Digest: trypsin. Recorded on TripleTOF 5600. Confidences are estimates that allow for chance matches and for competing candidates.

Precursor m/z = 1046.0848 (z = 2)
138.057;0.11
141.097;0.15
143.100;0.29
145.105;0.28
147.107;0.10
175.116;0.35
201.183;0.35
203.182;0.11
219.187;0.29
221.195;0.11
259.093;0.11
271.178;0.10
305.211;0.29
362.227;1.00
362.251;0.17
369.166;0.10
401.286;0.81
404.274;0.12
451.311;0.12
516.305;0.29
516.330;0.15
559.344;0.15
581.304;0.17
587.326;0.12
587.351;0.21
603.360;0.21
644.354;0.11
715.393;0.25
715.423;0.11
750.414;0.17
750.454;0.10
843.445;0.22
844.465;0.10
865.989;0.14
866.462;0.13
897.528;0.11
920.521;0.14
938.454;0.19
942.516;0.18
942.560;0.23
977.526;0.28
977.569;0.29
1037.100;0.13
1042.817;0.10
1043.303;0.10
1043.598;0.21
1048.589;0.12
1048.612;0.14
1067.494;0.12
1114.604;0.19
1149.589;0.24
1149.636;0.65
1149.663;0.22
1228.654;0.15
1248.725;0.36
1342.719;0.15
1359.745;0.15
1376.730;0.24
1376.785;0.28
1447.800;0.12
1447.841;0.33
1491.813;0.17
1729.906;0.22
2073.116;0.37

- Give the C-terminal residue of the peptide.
  It is arginine (R).

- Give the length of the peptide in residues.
  Number of residues: 19.

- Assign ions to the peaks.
  175.116 = y1; 401.286 = y3; 750.414 = y6; 920.521 = y8; 977.526 = y9; 1048.589 = y10; 1149.636 = y11; 1376.730 = y13; 1447.800 = y14; 1729.906 = y18; 362.227 = b1; 516.305 = b3; 587.351 = b4; 644.354 = b5; 715.393 = b6; 843.445 = b7; 942.516 = b8; 1043.598 = b9; 1114.604 = b10; 1228.654 = b12; 271.178 = y2-NH3; 1359.745 = y13-NH3; 559.344 = a4; 305.211 = intact tag

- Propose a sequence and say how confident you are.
  [+304.2054]-GPGAGAQVTAGGIFSDILR, confident, 99%

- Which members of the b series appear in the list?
  b1, b3, b4, b5, b6, b7, b8, b9, b10 and b12.

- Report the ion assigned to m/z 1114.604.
  Assignment for m/z 1114.604: b10, i.e. the first 10 residues (GPGAGAQVTA), charge 1+.